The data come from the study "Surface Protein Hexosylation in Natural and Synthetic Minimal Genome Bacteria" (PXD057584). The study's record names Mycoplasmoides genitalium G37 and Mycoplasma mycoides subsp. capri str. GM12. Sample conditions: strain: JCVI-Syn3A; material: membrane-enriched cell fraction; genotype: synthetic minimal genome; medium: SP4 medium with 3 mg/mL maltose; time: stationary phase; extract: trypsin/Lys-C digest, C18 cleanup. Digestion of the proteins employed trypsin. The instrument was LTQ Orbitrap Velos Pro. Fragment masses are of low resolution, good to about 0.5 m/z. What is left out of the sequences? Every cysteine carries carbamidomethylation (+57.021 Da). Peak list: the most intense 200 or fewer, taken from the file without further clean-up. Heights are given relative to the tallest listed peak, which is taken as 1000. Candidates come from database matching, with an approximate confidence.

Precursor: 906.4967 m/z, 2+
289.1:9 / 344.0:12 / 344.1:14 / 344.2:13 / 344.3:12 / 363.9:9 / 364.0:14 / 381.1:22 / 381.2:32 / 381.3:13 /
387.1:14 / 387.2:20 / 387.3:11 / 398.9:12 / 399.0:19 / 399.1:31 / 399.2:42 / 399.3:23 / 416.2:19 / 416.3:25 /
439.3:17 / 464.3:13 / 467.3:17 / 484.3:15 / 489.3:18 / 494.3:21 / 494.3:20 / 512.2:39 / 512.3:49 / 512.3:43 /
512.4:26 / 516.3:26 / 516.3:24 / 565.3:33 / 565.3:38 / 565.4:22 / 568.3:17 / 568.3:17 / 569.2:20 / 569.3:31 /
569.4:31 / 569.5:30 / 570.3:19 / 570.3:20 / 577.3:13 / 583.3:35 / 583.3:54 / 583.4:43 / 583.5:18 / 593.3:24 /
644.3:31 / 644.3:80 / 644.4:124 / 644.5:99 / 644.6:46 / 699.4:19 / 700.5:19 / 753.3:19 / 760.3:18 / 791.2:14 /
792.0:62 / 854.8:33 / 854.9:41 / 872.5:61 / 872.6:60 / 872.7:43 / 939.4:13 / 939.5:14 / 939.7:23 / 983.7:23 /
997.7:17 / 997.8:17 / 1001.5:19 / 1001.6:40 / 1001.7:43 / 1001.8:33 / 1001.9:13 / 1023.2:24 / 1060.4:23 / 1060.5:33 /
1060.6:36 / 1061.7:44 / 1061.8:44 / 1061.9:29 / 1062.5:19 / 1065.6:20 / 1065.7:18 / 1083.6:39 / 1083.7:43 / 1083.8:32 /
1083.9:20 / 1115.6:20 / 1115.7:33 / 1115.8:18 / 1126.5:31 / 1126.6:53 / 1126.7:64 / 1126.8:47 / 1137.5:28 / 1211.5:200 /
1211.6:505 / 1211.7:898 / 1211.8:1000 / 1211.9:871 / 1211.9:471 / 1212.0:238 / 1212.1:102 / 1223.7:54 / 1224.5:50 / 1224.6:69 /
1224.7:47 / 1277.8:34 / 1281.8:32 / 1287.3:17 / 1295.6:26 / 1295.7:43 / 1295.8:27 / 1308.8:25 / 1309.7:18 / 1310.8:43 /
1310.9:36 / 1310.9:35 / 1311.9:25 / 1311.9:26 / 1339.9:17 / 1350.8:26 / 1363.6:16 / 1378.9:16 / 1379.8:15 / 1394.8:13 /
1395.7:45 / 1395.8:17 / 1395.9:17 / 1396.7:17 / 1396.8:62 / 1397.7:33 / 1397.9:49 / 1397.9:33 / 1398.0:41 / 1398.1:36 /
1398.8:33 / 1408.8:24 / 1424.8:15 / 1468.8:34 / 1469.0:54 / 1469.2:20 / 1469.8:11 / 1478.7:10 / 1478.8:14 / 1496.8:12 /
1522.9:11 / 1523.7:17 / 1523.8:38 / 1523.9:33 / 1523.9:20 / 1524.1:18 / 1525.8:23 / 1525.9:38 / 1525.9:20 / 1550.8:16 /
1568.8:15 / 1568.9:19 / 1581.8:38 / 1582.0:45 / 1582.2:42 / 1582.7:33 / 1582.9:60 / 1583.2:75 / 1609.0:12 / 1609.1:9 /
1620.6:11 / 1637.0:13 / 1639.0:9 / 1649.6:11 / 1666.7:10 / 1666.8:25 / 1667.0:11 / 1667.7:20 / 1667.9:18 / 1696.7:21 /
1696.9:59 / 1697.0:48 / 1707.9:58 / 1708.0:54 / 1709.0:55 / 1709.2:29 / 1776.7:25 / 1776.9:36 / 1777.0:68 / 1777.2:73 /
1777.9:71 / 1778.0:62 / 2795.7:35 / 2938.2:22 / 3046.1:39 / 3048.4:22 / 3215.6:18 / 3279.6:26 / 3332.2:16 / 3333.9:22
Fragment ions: y(4) (516.3), y(5) +Q (644.4), y(7) +LD (872.5), y(8) +E (1001.7), y(10) +PI (1211.8), y(11) +V (1310.8), y(13) +AS (1469.0), y(14) +L (1582.0), b(13) (1395.7), y(3)-H2O (399.3), y(8)-H2O (983.7), b(6)-H2O (583.3)
Call: TELASVPIELDQVNRK - 0.90
Mods: none
Elemental formula: C78H134N22O27
Monoisotopic mass: 1810.9789 Da
Mass error: -0.0 ppm
Explained intensity: 15%
Cleavages seen: 9 of 15
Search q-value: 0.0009
From protein: IstB-like ATP binding family protein (TS59_0675, A0AAE2JTN0)
Position in protein: 257-272
Neutral mass: 1810.979 Da